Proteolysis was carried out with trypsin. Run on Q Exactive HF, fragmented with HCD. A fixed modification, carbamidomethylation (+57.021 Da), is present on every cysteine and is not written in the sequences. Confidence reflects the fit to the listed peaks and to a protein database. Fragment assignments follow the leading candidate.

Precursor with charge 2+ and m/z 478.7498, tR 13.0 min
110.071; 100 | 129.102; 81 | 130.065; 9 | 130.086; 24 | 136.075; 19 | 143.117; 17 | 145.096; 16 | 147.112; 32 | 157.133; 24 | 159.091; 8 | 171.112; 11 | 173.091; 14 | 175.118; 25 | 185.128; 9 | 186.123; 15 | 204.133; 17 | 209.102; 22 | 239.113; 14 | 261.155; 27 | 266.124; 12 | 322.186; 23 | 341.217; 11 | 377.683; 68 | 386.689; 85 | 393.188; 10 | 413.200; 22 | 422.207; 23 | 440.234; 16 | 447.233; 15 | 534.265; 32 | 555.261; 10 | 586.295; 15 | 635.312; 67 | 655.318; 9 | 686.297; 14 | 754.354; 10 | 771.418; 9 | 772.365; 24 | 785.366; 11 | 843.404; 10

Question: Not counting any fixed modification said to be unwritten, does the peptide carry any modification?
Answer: Negative.

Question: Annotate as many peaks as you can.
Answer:
ion	m/z
y1	147.112
y2	204.133
y3	261.155
y4	447.233
y5	534.265
y6	635.312
y7	772.365
y7++	386.689
y8	843.404
y8++	422.207
b2	185.128
b3	322.186
y1-H2O	129.102
y1-NH3	130.086
y2-H2O	186.123
y7-H2O	754.354
y7-H2O++	377.683
y8-H2O++	413.200
a2	157.133
int AH	209.102
int HT	239.113
immonium H	110.071
immonium W	159.091

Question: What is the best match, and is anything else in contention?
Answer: LAHTSWGGK (very high, 99%)

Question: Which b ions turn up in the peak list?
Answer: b2 and b3.

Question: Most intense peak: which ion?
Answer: You are looking at immonium H at m/z 110.071, which corresponds to the immonium ion of histidine.

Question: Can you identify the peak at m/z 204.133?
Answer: The annotation at m/z 204.133 is y2, which stands for the last 2 residues (GK), charge 1+.